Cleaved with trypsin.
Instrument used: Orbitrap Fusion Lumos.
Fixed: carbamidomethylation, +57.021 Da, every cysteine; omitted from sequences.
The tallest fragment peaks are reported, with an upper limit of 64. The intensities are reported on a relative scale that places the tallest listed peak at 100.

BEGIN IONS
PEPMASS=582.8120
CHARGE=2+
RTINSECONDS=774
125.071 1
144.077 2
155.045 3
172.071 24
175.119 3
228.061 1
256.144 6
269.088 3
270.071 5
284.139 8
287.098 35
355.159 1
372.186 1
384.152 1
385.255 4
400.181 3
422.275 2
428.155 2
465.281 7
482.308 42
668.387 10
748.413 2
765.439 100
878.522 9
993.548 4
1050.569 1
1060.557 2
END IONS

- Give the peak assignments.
  144.077 a2, 155.045 b2-NH3, 172.071 b2, 175.119 y1, 256.144 internal PW-CO, 269.088 b3-H2O, 270.071 b3-NH3, 284.139 internal PW, 287.098 b3, 372.186 a4, 385.255 y3, 400.181 b4, 465.281 y4-NH3, 482.308 y4, 668.387 y5, 748.413 y6-NH3, 765.439 y6, 878.522 y7, 993.548 y8, 1050.569 y9

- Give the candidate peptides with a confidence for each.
  NGDLPWPPLR
Estimated confidence: near certain, 99%
Competing matches: none